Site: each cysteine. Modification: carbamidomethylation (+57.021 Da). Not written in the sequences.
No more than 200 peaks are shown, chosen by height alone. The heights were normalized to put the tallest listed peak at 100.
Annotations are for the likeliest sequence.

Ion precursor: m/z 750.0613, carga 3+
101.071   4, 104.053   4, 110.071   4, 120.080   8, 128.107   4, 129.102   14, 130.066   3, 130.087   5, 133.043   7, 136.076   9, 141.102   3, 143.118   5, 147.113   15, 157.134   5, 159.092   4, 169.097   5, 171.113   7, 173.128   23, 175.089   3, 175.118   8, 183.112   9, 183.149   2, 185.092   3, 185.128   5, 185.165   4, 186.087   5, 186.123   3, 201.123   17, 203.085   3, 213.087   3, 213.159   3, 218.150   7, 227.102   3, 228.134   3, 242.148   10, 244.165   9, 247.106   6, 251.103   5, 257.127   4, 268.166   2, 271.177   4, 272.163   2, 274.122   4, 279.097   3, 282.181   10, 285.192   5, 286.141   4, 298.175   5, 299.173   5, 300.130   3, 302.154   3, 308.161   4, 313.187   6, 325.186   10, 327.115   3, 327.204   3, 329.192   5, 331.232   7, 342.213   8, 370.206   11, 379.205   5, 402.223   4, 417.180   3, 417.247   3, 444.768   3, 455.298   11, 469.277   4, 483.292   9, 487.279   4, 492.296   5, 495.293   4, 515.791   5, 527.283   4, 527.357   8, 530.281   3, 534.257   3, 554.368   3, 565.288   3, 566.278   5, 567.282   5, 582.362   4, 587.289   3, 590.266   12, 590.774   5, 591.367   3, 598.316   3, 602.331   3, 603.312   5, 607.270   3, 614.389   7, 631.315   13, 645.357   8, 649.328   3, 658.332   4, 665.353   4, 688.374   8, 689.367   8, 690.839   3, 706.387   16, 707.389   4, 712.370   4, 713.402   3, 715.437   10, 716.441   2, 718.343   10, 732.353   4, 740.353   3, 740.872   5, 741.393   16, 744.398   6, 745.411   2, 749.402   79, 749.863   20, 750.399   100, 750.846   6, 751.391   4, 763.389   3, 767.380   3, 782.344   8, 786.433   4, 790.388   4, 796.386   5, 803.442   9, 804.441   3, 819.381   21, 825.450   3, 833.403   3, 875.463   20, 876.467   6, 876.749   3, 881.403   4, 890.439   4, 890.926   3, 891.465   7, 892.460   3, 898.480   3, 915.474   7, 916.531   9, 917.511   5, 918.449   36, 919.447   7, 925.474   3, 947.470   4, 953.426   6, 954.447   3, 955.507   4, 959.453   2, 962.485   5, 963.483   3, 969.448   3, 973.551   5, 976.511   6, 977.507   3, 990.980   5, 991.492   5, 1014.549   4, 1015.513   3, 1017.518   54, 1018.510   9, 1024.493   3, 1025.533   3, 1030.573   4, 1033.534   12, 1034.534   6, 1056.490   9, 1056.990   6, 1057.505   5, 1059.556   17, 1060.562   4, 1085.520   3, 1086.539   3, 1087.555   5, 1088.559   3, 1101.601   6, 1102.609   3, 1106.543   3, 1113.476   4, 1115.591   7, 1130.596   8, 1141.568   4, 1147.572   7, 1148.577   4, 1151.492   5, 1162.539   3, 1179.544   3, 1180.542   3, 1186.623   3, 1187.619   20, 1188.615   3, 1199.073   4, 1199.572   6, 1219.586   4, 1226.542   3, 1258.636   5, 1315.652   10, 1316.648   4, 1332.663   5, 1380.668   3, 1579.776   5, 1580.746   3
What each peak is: 147.113 y1 +K; 218.150 y2 +A; 331.232 y3 +L; 527.357 y5 +PV; 614.389 y6 +S; 715.437 y7 +T; 875.463 y8 +C; 976.511 y9 +T; 1033.534 y10 +G; 1147.572 y11 +N; 1332.663 y14 +GGA; 242.148 b2 +QI; 379.205 b3 +H; 492.296 b4 +I; 591.367 b5 +V; 706.387 b6 +D; 803.442 b7 +P; 402.223 b7^2; 916.531 b8 +I; 973.551 b9 +G; 487.279 b9^2; 1030.573 b10 +G; 515.791 b10^2; 1101.601 b11 +A; 767.380 b15^2; 129.102 y1-H2O; 130.087 y1-NH3; 201.123 y2-NH3; 1015.513 y10-H2O; 565.288 y11-H2O^2; 1315.652 y14-NH3; 658.332 y14-NH3^2; 763.389 y16-NH3^2; 688.374 b6-H2O; 689.367 b6-NH3; 101.071 a1; 744.398 parent-NH3^3; 186.087 internal GGA; 228.134 internal IGG; 268.166 internal PIG; 286.141 internal TSP; 299.173 internal IGGA; 300.130 internal GGAN; 325.186 internal PIGG; 110.071 immonium H; 133.043 immonium C(cam); 707.389 b6+i; 716.441 y7+i; 804.441 b7+i; 876.467 y8+i; 977.507 y9+i; 1034.534 y10+i; 1102.609 b11+i; 1148.577 y11+i; 1316.648 y14-NH3+i
Possible identities:
1. QIHIVDPIGGANGTCTSPVLAK (0.98)
Elemental formula: C97H162N28O31S | Theoretical neutral mass: 2247.1682 Da | Share of listed intensity explained: 26%
Looks chimeric with: LAGAGIVVTDDEALR (2+), giving 175.118 y1; 185.128 b2; 313.187 b4; 370.206 b5; 483.292 b6; 582.362 b7; 603.312 y5; 819.381 y7; 918.449 y8; 1017.518 y9; 1130.596 y10; 1141.568 b12; 1187.619 y11

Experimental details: The proteins were cleaved with trypsin. Spectra were acquired by HCD fragmentation; the instrument was Orbitrap Exploris 480.